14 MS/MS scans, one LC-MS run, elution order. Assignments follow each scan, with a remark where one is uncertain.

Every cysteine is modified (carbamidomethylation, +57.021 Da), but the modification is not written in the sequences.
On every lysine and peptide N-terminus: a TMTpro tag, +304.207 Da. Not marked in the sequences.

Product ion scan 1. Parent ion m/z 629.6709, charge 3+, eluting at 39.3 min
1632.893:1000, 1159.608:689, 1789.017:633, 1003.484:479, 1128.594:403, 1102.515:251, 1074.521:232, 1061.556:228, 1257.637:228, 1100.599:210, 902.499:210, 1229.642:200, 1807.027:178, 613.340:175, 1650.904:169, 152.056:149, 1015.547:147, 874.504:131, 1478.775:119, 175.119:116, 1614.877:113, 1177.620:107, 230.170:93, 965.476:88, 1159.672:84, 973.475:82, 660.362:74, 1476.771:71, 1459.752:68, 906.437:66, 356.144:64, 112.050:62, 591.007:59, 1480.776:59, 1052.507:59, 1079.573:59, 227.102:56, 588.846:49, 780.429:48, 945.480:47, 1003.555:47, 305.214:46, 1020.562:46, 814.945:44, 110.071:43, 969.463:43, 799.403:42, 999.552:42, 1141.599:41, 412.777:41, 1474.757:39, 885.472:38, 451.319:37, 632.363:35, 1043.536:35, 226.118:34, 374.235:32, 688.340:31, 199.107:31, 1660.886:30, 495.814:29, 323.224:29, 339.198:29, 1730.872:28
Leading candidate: KSPS[Phospho]ADSIHTR
Probability correct: 90%
PTMs: phosphorylation on S4
Formula: C65[13C]14H134N19[15N]4O27P
Theoretical neutral mass: 1885.9908 Da
Backbone bonds with an ion: 4 of 10
Protein: Phosphatidylinositide phosphatase SAC2 (Inpp5f, Q8CDA1)
Organism: Mus musculus
Precursor neutral mass: 1885.991 Da
Stretches of unproven order: K1-S2, P3-S4, A5-D6, S7-T10
Fragment assignments:
110.071,imm. H
175.119,y1
305.214,whole tag
412.777,b2++
495.814,b4-H3PO4++
588.846,b6-H3PO4++
613.340,y5
632.363,b7-H3PO4++
799.403,y7
965.476,y9-H3PO4
1052.507,y10-H3PO4
1257.637,b6-NH3

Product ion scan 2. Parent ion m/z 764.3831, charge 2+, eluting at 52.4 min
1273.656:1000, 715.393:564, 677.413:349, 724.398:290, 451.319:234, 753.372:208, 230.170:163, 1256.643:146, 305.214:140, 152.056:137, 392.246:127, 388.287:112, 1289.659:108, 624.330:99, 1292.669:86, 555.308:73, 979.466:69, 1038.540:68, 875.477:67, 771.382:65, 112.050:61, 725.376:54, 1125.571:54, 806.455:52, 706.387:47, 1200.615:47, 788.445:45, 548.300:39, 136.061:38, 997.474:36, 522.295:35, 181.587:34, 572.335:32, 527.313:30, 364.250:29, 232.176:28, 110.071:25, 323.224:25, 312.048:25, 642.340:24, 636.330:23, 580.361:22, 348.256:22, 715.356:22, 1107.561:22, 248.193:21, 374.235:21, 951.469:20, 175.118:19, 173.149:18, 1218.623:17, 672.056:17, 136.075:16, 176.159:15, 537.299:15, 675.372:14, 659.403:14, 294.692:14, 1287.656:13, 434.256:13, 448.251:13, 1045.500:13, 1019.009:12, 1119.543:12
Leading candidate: SYS[Phospho]EPEK
Probability correct: 99%
PTMs: phosphorylation on S3
Formula: C52[13C]14H105N10[15N]4O24P
Theoretical neutral mass: 1526.7515 Da
Backbone bonds with an ion: 6 of 6
Precursor neutral mass: 1526.752 Da
Stretches of unproven order: none
Fragment assignments:
136.075,imm. Y
305.214,whole tag
364.250,a1
392.246,b1
451.319,y1
527.313,a2
537.299,b2-H2O
555.308,b2
580.361,y2
624.330,b3-H3PO4
659.403,y3-H2O
677.413,y3
715.393,p-H3PO4++
753.372,b4-H3PO4
788.445,y4-H2O
806.455,y4
875.477,y5-H3PO4
979.466,b6-H3PO4
1038.540,y6-H3PO4

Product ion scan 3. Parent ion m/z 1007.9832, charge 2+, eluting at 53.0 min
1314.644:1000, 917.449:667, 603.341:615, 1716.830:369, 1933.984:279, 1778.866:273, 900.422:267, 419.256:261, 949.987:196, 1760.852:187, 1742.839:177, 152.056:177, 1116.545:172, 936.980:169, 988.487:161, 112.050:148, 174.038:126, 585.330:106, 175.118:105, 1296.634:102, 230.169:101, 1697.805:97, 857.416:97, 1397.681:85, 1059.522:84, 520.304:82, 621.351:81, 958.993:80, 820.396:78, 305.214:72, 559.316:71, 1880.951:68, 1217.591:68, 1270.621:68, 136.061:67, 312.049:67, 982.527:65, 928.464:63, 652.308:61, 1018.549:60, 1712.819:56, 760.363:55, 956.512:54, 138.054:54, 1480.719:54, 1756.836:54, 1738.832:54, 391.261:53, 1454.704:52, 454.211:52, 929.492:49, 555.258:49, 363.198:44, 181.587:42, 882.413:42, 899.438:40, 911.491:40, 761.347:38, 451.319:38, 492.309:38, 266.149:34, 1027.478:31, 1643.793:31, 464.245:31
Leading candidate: NTT[Phospho]PTGAAPPAGMTSTR
Probability correct: 99%
PTMs: phosphorylation on T3
Formula: C74[13C]7H137N22[15N]2O31PS
Theoretical neutral mass: 2013.9515 Da
Backbone bonds with an ion: 13 of 16
Protein: Microtubule-associated protein 4 (Map4, P27546)
Organism: Mus musculus
Precursor neutral mass: 2013.952 Da
Stretches of unproven order: P10-A11, G12-M13, S15-T16
Fragment assignments:
175.118,y1
266.149,internal-APP
305.214,whole tag
363.198,y3
391.261,a1
419.256,b1
454.211,internal-PPAGM
464.245,y4
492.309,a2
520.304,b2
555.258,internal-PPAGMT
603.341,b3-H3PO4
652.308,y6
820.396,y8
899.438,y9-H2O
900.422,y9-NH3
917.449,y9
929.492,b7-H3PO4
958.993,p-H3PO4++
988.487,y10
1027.478,b7
1059.522,y11
1116.545,y12
1217.591,y13
1296.634,y14-H2O
1314.644,y14
1397.681,y15-H3PO4

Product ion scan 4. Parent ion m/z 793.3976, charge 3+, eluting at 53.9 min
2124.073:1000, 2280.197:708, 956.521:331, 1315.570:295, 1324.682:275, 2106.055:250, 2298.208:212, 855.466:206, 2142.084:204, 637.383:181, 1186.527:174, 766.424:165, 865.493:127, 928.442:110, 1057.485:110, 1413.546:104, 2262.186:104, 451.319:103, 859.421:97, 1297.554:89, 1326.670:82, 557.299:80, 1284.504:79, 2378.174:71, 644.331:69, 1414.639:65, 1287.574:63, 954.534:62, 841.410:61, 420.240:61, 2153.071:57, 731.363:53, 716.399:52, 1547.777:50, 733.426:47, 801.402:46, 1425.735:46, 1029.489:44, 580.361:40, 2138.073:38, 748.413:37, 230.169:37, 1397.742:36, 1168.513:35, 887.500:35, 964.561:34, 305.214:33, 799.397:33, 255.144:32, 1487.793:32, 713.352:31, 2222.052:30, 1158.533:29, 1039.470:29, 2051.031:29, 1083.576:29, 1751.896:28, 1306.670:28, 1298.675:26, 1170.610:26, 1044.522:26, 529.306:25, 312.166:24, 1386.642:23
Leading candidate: QGSRPGS[Phospho]PGSEVPAASVTGPR
Probability correct: 90%
PTMs: phosphorylation on S7
Formula: C90[13C]7H162N29[15N]2O36P
Theoretical neutral mass: 2377.1712 Da
Backbone bonds with an ion: 8 of 20
Protein: WD repeat-containing protein 90 (Wdr90, Q6ZPG2)
Organism: Mus musculus
Precursor neutral mass: 2377.171 Da
Stretches of unproven order: Q1-R4, P5-G6, P8-G9, P13-S16, V17-R21
Fragment assignments:
255.144,y2-NH3
305.214,whole tag
312.166,y3-NH3
529.306,y5
716.399,b4-NH3
733.426,b4
855.466,y9
887.500,b6
954.534,y10
956.521,b7-H3PO4
1083.576,y11
1170.610,y12
1306.670,y14-H2O
1324.682,y14
1326.670,b11-H3PO4
1425.735,b12-H3PO4
1547.777,y17-H3PO4
1751.896,b16-H3PO4
2378.174,p

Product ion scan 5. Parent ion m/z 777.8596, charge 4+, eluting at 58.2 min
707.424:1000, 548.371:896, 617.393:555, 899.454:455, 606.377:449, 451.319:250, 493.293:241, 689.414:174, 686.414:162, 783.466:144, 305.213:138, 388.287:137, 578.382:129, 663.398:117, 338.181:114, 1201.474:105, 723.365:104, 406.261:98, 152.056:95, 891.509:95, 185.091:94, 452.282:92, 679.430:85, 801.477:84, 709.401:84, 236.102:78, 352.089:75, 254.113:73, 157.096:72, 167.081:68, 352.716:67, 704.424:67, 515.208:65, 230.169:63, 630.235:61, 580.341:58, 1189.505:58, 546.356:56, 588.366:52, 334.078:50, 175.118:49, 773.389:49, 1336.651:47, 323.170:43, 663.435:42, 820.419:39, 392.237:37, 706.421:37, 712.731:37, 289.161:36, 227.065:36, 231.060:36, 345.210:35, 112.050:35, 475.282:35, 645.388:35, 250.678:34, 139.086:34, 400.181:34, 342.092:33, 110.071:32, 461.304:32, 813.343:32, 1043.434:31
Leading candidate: TSLTPSSQDDSNQEDDGQPSS[Phospho]PK
Probability correct: 98%
PTMs: phosphorylation on S21
Formula: C111[13C]14H201N30[15N]4O55P
Theoretical neutral mass: 3107.4065 Da
Backbone bonds with an ion: 9 of 22
Protein: Ribosomal protein S6 kinase delta-1 (Rps6kc1, Q8BLK9)
Organism: Mus musculus
Precursor neutral mass: 3107.409 Da
Stretches of unproven order: P5-S6, S7-D10, S11-Q18, P19-S21
Fragment assignments:
157.096,internal-PS-CO
167.081,internal-PS-H2O
185.091,internal-PS
231.060,internal-DD
305.213,whole tag
334.078,internal-PSS[Phospho]-H2O
352.089,internal-PSS[Phospho]
352.716,y4-H3PO4++
400.181,internal-PSSQ
406.261,b1
451.319,y1
475.282,b2-H2O
493.293,b2
515.208,internal-PSSQD
548.371,y2
578.382,a3
588.366,b3-H2O
606.377,b3
617.393,y3-H3PO4
630.235,internal-PSSQDD
679.430,a4
689.414,b4-H2O
704.424,y4-H3PO4
707.424,b4
801.477,y5-H3PO4
891.509,b6
899.454,y5
1336.651,b10

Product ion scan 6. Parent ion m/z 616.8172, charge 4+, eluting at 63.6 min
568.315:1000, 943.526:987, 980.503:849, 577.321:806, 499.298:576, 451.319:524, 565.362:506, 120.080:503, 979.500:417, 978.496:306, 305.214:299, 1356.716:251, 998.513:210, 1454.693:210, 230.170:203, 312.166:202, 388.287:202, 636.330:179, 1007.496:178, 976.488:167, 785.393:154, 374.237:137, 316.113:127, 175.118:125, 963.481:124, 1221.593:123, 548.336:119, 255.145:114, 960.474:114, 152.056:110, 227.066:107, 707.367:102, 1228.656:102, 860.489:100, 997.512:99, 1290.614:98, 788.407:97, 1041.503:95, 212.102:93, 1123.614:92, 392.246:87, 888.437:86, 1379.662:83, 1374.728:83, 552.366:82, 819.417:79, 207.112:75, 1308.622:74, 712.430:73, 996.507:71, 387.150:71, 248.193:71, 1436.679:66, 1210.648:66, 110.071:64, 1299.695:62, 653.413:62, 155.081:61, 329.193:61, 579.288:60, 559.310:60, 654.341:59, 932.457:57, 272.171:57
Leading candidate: NIGRDT[Phospho]PTSAGPNSFNK
Probability correct: 98%
PTMs: phosphorylation on T6
Formula: C90[13C]14H169N26[15N]4O36P
Theoretical neutral mass: 2463.2404 Da
Backbone bonds with an ion: 6 of 16
Protein: PEST proteolytic signal-containing nuclear protein (Pcnp, Q6P8I4)
Organism: Mus musculus
Precursor neutral mass: 2463.240 Da
Stretches of unproven order: N1-D5, P7-G11, P12-S14
Fragment assignments:
120.080,imm. F
305.214,whole tag
451.319,y1
548.336,y2-NH3
565.362,y2
712.430,y3
860.489,b5
943.526,b6-H3PO4
1041.503,b6
1221.593,b8-H2O
1228.656,b9-H3PO4
1299.695,b10-H3PO4
1308.622,b9-H2O
1356.716,b11-H3PO4
1379.662,b10-H2O
1436.679,b11-H2O
1454.693,b11

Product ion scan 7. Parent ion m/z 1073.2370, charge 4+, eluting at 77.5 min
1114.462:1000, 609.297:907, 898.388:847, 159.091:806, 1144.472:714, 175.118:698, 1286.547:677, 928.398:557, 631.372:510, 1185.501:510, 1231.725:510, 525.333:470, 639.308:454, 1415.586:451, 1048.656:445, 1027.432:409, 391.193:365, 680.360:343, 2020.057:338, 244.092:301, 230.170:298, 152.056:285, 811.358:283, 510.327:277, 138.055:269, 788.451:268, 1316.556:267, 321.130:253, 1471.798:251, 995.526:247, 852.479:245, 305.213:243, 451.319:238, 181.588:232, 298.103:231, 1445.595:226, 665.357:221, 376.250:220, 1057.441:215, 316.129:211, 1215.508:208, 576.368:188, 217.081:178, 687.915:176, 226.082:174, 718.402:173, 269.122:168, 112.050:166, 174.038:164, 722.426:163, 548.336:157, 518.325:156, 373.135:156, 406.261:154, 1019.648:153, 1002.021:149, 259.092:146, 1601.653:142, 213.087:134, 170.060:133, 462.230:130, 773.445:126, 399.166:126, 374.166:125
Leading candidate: TAAKS[Phospho]PDLSNQNSDQANEEWETASESSDFASER
Probability correct: 99%
PTMs: phosphorylation on S5
Formula: C162[13C]14H272N45[15N]4O73P
Theoretical neutral mass: 4288.9167 Da
Backbone bonds with an ion: 15 of 32
Protein: Protein PRRC2A (Prrc2a, Q7TSC1)
Organism: Mus musculus
Precursor neutral mass: 4288.919 Da
Stretches of unproven order: K4-D7, L8-S13, D14-W20, S27-D28, S31-E32
Fragment assignments:
159.091,imm. W
175.118,y1
213.087,internal-PD
217.081,internal-SE
244.092,internal-DQ
259.092,internal-EE
305.213,whole tag
316.129,internal-EW
373.135,internal-NEE
374.166,y3-NH3
391.193,y3
406.261,b1
462.230,y4
525.333,b5-H3PO4++
548.336,b3
609.297,y5
631.372,b7-H3PO4++
680.360,b7++
687.915,b8-H3PO4++
788.451,b10-H3PO4++
811.358,y7
852.479,b11-H3PO4++
898.388,y8
1027.432,y9
1114.462,y10
1144.472,y20++
1185.501,y11
1286.547,y12
1415.586,y13
2020.057,b14-H3PO4

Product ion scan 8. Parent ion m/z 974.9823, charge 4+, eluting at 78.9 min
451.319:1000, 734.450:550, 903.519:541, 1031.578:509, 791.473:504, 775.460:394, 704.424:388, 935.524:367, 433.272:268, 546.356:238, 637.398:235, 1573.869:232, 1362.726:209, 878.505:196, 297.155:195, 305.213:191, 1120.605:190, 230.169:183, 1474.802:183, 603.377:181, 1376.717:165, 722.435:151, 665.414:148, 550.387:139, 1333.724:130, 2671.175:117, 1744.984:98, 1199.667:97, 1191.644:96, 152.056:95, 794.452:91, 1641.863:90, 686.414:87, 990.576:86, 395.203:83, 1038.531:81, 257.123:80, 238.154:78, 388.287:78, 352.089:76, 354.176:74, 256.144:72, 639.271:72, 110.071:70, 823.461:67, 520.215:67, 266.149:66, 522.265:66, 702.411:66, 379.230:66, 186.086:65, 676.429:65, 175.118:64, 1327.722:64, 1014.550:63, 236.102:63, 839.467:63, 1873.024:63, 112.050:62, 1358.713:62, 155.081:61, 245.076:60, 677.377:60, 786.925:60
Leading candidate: QLGTAQAGPAQSTSDQQPSS[Phospho]PVGGAAGQGSGPWK
Probability correct: 65%
Other possibilities: QLGTAQAGPAQS[Phospho]TSDQQPSSPVGGAAGQGSGPWK - 10%; QLGTAQAGPAQSTS[Phospho]DQQPSSPVGGAAGQGSGPWK - 10%; QLGTAQAGPAQSTSDQQPS[Phospho]SPVGGAAGQGSGPWK - 5%
Localization is not certain.
Protein: Pleckstrin homology domain-containing family M member 1 (Plekhm1, Q7TSI1)
Organism: Mus musculus
Precursor neutral mass: 3895.900 Da
Fragment assignments (top candidate):
155.081,internal-GP
186.086,internal-GQ
257.123,internal-QQ
297.155,internal-PAQ
305.213,whole tag
352.089,internal-PSS[Phospho]
354.176,internal-QQP
433.272,b1
451.319,y1
546.356,b2
603.377,b3
637.398,y2
676.429,a4
686.414,b4-H2O
704.424,b4
734.450,y3
775.460,b5
786.925,y14++
791.473,y4
878.505,y5
903.519,b6
935.524,y6
1014.550,b8-NH3
1031.578,b8
1120.605,y8
1191.644,y9
1199.667,b10
1327.722,b11
1358.713,y12-H2O
1376.717,y12
1641.863,y15-H3PO4

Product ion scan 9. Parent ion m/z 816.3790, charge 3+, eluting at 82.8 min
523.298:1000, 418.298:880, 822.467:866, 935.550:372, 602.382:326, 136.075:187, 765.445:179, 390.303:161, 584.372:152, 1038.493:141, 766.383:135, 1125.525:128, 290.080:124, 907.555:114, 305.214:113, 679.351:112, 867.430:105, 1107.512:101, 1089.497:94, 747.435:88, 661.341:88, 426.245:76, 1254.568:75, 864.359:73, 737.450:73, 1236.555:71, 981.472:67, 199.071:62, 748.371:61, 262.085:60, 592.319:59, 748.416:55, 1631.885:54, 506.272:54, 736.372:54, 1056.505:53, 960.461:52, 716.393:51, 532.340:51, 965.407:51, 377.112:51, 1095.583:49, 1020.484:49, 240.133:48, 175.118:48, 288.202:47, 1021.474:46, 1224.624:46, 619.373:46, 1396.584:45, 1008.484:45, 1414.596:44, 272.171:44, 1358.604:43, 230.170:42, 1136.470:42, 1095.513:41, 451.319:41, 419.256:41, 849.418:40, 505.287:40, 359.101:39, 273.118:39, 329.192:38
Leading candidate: LPSYGLCESGNTSSS[Phospho]PPGPR
Probability correct: 95%
PTMs: phosphorylation on S15
Formula: C94[13C]7H161N26[15N]2O38PS
Theoretical neutral mass: 2446.1160 Da
Backbone bonds with an ion: 15 of 19
Protein: Calcium-binding and coiled-coil domain-containing protein 1 (Calcoco1, Q8CGU1)
Organism: Mus musculus
Precursor neutral mass: 2446.115 Da
Stretches of unproven order: P2-S3, G10-N11, S13-S15
Fragment assignments:
136.075,imm. Y
175.118,y1
262.085,internal-CE-CO
272.171,y2
273.118,internal-GNT
290.080,internal-CE
305.214,whole tag
329.192,y3
359.101,internal-CES-H2O
377.112,internal-CES
390.303,a1
418.298,b1
426.245,y4
506.272,y5-NH3
523.298,y5
584.372,b3-H2O
592.319,y6-H3PO4
602.382,b3
679.351,y7-H3PO4
737.450,a4
747.435,b4-H2O
765.445,b4
766.383,y8-H3PO4
822.467,b5
864.359,y8
867.430,y9-H3PO4
907.555,a6
935.550,b6
965.407,y9
981.472,y10-H3PO4
1038.493,y11-H3PO4
1095.583,b7
1125.525,y12-H3PO4
1136.470,y11
1224.624,b8
1254.568,y13-H3PO4
1414.596,y14-H3PO4

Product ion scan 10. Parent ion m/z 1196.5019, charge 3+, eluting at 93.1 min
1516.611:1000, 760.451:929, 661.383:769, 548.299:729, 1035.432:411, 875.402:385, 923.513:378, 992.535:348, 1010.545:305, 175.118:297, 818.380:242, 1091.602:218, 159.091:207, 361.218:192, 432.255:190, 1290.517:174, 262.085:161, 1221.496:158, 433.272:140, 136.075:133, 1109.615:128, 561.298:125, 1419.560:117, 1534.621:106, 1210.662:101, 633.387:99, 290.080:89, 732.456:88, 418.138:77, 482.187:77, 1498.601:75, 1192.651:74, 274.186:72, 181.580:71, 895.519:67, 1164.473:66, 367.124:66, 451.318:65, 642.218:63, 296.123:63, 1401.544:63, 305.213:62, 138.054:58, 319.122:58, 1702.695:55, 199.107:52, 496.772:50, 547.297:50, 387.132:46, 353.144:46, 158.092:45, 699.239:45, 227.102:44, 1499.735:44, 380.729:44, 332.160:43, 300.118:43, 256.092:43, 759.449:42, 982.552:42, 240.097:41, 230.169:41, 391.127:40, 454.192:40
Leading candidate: QDIVYSVTCEQCWPES[Phospho]GECGPCEASVR
Probability correct: 99%
PTMs: phosphorylation on S16
Formula: C139[13C]7H225N38[15N]2O55PS4
Theoretical neutral mass: 3586.4835 Da
Backbone bonds with an ion: 19 of 26
Protein: Ephrin type-A receptor 2 (Epha2, Q03145)
Organism: Mus musculus
Precursor neutral mass: 3586.484 Da
Stretches of unproven order: C9-E10, Q11-S16, P21-C22
Fragment assignments:
136.075,imm. Y
158.092,y1-NH3
159.091,imm. W
175.118,y1
199.107,internal-PE-CO
227.102,internal-PE
262.085,internal-TC
274.186,y2
290.080,internal-CE
305.213,whole tag
361.218,y3
387.132,internal-PCE
391.127,internal-TCE
418.138,internal-CEQ
432.255,y4
433.272,b1
548.299,b2
561.298,y5
633.387,a3
661.383,b3
732.456,a4
760.451,b4
818.380,y7
875.402,y8
895.519,a5
923.513,b5
982.552,a6
992.535,b6-H2O
1010.545,b6
1035.432,y9
1091.602,b7-H2O
1109.615,b7
1164.473,y10
1192.651,b8-H2O
1210.662,b8
1221.496,y11
1290.517,y12-H3PO4
1419.560,y13-H3PO4
1499.735,b10
1516.611,y14-H3PO4
1702.695,y15-H3PO4

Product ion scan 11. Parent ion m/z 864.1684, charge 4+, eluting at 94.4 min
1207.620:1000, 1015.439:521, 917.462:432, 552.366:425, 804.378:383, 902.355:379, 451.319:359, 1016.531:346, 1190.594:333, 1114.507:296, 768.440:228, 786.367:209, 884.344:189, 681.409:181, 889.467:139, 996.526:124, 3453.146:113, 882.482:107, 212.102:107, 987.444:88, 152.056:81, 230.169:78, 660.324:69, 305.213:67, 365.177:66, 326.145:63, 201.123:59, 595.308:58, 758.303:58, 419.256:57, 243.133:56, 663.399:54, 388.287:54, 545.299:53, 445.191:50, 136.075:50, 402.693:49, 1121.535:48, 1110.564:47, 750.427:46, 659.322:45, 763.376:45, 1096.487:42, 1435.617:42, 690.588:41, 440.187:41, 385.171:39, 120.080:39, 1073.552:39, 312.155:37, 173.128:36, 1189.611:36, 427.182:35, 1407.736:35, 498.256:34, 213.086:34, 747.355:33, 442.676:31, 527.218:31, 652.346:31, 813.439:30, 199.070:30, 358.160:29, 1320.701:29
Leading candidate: NGS[Phospho]DSGLVGSGSSISDLESLPNNNSETK
Probability correct: 99%
PTMs: phosphorylation on S3
Formula: C126[13C]14H232N35[15N]4O59P
Theoretical neutral mass: 3452.6441 Da
Backbone bonds with an ion: 15 of 27
Protein: Interferon gamma receptor 1 (Ifngr1, P15261)
Organism: Mus musculus
Precursor neutral mass: 3452.644 Da
Stretches of unproven order: G2-D4, S5-G6, G9-E18
Fragment assignments:
173.128,internal-SI-CO
201.123,internal-SI
212.102,internal-PN
243.133,internal-LE
305.213,whole tag
326.145,internal-PNN
358.160,internal-DLE
419.256,b1
440.187,internal-PNNN
445.191,internal-SDLE
451.319,y1
527.218,internal-PNNNS
545.299,b3-H3PO4
552.366,y2
595.308,y8-H2O++
652.346,y9-NH3++
660.324,b4-H3PO4
663.399,y3-H2O
681.409,y3
747.355,b5-H3PO4
750.427,y4-H2O
758.303,b4
768.440,y4
804.378,b6-H3PO4
882.482,y5
884.344,b6-H2O
902.355,b6
917.462,b7-H3PO4
987.444,a7
996.526,y6
1015.439,b7
1016.531,b8-H3PO4
1073.552,b9-H3PO4
1096.487,b8-H2O
1110.564,y7
1114.507,b8
1189.611,y8-H2O
1190.594,y8-NH3
1207.620,y8
1320.701,y9
1407.736,y10

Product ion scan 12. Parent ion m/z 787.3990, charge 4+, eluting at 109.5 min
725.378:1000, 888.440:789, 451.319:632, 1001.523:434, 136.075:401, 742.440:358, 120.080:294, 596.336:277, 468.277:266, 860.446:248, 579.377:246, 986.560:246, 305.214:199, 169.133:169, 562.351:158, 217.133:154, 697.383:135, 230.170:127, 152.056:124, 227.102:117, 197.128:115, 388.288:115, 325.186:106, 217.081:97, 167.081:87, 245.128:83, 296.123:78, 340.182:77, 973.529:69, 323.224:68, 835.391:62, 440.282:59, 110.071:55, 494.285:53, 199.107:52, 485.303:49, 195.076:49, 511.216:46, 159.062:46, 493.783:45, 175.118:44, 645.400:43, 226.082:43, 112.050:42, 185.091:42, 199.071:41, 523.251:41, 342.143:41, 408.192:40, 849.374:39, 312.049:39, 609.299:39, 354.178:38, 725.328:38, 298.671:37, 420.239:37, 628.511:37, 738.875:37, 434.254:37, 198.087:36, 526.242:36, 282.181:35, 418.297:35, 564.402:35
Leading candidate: YQEYIPVQSGAS[Phospho]PELNPFYQK
Probability correct: 75%
Other possibilities: YQEYIPVQS[Phospho]GASPELNPFYQK - 15%
Localization is not certain.
Protein: ATP-dependent RNA helicase DHX29 (Dhx29, Q6PGC1)
Organism: Mus musculus
Precursor neutral mass: 3145.567 Da
Fragment assignments (top candidate):
120.080,imm. F
136.075,imm. Y
169.133,internal-PV-CO
197.128,internal-PV
199.107,internal-PE-CO
217.133,internal-PF-CO
227.102,internal-PE
245.128,internal-PF
305.214,whole tag
325.186,internal-PVQ
408.192,internal-PFY
440.282,a1
451.319,y1
468.277,b1
493.783,y5++
494.285,y5++ 13C
562.351,y2-NH3
579.377,y2
596.336,b2
697.383,a3
725.378,b3
742.440,y3
860.446,a4
888.440,b4
973.529,a5
986.560,y5
1001.523,b5

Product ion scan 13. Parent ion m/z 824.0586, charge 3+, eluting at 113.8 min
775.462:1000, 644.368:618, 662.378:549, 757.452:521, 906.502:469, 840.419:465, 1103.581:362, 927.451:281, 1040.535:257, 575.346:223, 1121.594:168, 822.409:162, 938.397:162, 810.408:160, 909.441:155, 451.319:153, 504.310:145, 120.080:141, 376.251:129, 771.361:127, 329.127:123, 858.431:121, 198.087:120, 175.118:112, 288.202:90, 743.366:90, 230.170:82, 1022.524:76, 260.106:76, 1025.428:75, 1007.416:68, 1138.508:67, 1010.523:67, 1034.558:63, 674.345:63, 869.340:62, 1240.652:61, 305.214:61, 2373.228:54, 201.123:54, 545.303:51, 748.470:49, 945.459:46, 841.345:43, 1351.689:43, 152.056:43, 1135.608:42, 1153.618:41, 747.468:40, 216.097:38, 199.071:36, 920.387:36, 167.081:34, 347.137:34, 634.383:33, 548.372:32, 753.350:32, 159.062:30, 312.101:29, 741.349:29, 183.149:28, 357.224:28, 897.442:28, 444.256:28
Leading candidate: AQASLMQSLLS[Phospho]PSETSS[Phospho]LR
Probability correct: 70%
Other possibilities: AQASLMQSLLS[Phospho]PSETS[Phospho]SLR - 15%; AQASLMQSLLSPS[Phospho]ETSS[Phospho]LR - 5%
Localization is not certain.
Protein: FERM, RhoGEF and pleckstrin domain protein 2 (Farp2, D3Z4C0)
Organism: Mus musculus
Precursor neutral mass: 2469.154 Da
Fragment assignments (top candidate):
175.118,y1
198.087,internal-QS-H2O
201.123,internal-SL
216.097,internal-QS
260.106,internal-MQ
288.202,y2
305.214,whole tag
329.127,internal-MQS-H2O
347.137,internal-MQS
357.224,y3-H3PO4
376.251,b1
444.256,y4-H3PO4
504.310,b2
545.303,y5-H3PO4
575.346,b3
634.383,a4
644.368,b4-H2O
662.378,b4
674.345,y6-H3PO4
747.468,a5
757.452,b5-H2O
775.462,b5
841.345,y7-H2O
858.431,y8-H3PO4
906.502,b6
938.397,y8-H2O
1025.428,y9-H3PO4
1034.558,b7
1103.581,b8-H2O
1121.594,b8
1138.508,y10-H3PO4

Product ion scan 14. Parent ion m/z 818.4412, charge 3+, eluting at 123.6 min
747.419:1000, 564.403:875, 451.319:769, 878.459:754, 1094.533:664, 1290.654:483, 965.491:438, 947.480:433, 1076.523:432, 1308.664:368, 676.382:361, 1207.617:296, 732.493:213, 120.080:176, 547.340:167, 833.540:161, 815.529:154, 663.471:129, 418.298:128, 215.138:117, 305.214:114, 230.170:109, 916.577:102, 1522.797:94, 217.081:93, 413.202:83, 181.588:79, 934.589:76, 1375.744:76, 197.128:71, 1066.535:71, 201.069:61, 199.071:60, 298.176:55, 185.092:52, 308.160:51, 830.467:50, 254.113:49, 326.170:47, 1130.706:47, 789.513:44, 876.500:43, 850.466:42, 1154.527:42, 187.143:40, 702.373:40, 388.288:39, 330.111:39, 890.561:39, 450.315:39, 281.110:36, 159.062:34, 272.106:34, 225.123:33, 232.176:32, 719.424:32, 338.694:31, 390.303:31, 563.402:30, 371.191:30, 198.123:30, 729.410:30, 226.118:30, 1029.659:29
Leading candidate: LEEAMSELTLTTS[Phospho]VLK
Probability correct: 99%
PTMs: phosphorylation on S13
Formula: C92[13C]14H184N19[15N]4O37PS
Theoretical neutral mass: 2452.3033 Da
Backbone bonds with an ion: 14 of 15
Precursor neutral mass: 2452.302 Da
Stretches of unproven order: L10-T11
Fragment assignments:
187.143,internal-LT-CO
197.128,internal-LT-H2O
199.071,internal-SE-H2O
215.138,internal-LT
217.081,internal-SE
305.214,whole tag
390.303,a1
418.298,b1
451.319,y1
547.340,b2
564.403,y2
663.471,y3
676.382,b3
719.424,a4
729.410,b4-H2O
732.493,y4-H3PO4
747.419,b4
830.467,y4
833.540,y5-H3PO4
850.466,a5
878.459,b5
934.589,y6-H3PO4
947.480,b6-H2O
965.491,b6
1066.535,a7
1076.523,b7-H2O
1094.533,b7
1207.617,b8
1290.654,b9-H2O
1308.664,b9
1522.797,b11

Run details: Species sampled: Mus musculus. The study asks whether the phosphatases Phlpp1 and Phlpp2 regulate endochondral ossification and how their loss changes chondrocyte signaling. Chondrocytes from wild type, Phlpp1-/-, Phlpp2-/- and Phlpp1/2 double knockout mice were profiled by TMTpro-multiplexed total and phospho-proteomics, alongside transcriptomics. The sample: material: chondrocytes; extract: phosphopeptide enriched (Fe-NTA); fraction: 01. Peptides were generated by digestion with trypsin. MS/MS acquired on Orbitrap Fusion Lumos.